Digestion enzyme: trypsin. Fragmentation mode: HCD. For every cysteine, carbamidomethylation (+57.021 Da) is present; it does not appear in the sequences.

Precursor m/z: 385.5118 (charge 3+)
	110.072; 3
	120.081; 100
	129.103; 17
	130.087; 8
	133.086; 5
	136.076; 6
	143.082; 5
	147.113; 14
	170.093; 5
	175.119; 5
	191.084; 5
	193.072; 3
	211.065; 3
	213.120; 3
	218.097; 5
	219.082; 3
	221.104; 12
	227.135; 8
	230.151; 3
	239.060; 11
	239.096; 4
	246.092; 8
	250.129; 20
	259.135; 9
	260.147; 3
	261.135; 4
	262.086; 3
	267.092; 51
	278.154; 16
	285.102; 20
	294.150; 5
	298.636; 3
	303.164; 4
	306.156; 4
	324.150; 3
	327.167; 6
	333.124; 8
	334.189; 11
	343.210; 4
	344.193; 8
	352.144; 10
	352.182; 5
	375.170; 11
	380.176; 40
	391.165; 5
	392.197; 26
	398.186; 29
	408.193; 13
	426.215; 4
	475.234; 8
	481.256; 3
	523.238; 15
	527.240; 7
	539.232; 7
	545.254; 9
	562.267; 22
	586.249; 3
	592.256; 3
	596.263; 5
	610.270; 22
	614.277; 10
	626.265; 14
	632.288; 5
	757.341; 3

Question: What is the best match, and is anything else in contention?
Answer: M[Oxidation]HIFSMNMK - 0.99

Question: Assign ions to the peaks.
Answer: 120.081 immonium F, 267.092 b2-H2O, 380.176 b3-H2O, 398.186 b3, 392.197 y3, 610.270 y5, 285.102 b2, 129.103 y1-H2O, 278.154 y2, 523.238 y4, 147.113 y1, 221.104 b2-CH4SO, 375.170 y3-NH3, 334.189 b3-CH4SO, 614.277 b5-H2O, 545.254 b4, 130.087 y1-NH3, 246.092 MN internal, 333.124 SMN internal, 527.240 b4-H2O, 191.084 SM-CO internal, 218.097 MN-CO internal, 632.288 b5, 219.082 SM internal, 481.256 b4-CH4SO, 110.072 immonium H, 592.256 y5-H2O, 757.341 y6

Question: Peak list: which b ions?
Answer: b2, b3, b4 and b5.

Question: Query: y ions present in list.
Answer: y1, y2, y3, y4, y5 and y6.

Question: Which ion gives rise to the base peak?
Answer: Ion: immonium F. m/z: 120.081. Corresponds to the immonium ion of phenylalanine.